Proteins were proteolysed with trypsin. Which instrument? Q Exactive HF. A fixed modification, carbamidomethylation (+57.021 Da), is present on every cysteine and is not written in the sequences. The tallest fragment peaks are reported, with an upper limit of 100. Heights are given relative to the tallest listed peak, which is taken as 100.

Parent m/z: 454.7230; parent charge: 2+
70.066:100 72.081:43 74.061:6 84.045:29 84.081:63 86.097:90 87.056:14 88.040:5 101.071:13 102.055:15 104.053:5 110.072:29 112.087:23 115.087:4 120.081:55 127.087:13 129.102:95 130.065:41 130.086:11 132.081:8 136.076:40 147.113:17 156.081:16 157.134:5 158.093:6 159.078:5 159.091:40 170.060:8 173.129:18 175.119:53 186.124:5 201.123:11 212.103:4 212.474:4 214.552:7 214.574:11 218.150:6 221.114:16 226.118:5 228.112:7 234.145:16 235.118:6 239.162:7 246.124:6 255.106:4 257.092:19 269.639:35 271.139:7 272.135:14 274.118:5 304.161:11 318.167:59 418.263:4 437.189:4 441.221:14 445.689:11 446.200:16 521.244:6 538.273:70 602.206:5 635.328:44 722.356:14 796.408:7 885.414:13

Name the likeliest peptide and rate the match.
WSPPHER
How sure: 0.99

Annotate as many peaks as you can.
175.119 (y1+ +R), 304.161 (y2+ +E), 441.221 (y3+ +H), 538.273 (y4+ +P), 269.639 (y4++), 635.328 (y5+ +P), 318.167 (y5++), 722.356 (y6+ +S), 274.118 (b2+ +WS), 158.093 (y1-NH3+), 521.244 (y4-NH3+), 246.124 (a2+), 70.066 (immonium P), 84.045 (immonium E-H2O), 102.055 (immonium E), 110.072 (immonium H), 112.087 (immonium R-NH3), 159.091 (immonium W)